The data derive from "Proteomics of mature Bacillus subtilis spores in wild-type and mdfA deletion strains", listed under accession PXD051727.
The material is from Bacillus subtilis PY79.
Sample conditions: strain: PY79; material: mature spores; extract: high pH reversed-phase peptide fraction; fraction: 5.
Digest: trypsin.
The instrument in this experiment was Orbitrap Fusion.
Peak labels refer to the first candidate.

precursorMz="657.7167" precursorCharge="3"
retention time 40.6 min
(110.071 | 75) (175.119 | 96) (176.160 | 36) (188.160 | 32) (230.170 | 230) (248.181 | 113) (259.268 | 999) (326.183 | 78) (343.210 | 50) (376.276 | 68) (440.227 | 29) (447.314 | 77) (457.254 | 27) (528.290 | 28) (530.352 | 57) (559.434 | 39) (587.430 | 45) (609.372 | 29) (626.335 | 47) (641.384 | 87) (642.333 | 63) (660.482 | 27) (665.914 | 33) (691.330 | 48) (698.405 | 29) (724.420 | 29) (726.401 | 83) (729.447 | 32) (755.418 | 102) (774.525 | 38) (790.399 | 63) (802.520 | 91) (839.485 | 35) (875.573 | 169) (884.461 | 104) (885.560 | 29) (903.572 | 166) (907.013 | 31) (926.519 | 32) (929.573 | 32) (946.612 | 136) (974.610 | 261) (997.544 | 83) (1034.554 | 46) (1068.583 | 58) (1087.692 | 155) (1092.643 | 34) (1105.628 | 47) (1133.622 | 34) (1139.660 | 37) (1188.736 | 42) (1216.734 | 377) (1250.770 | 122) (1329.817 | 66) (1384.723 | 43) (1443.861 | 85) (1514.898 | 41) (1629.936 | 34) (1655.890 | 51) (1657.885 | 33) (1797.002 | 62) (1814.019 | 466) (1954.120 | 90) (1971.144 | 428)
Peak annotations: y1 (175.119), intact tag (230.170), y3-NH3 (326.183), y3 (343.210), y4-NH3 (440.227), y4 (457.254), y5 (528.290), a1 (559.434), b1 (587.430), y6 (642.333), a2 (660.482), y7 (755.418), a3 (774.525), b3 (802.520), a4 (875.573), y8 (884.461), b4-H2O (885.560), b4 (903.572), a5 (946.612), b5 (974.610), y9 (997.544), y10 (1068.583), b6 (1087.692), a7 (1188.736), b7 (1216.734), b8 (1329.817), y13 (1384.723), b9 (1443.861), b10 (1514.898), parent (1971.144)
Possible identities:
  (+229.16)-K(+229.16)TNTALELNANPAR, 99%
Modified residues: a TMT 6/10/11-plex tag on the N-terminus and a TMT 6/10/11-plex tag on K1; Explained intensity: 51%; Cleavages seen: 11 of 13; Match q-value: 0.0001; Taxon: Bacillus subtilis; Precursor neutral mass: 1970.128 Da; Residues whose order the peaks leave open: T2-N3, P12-A13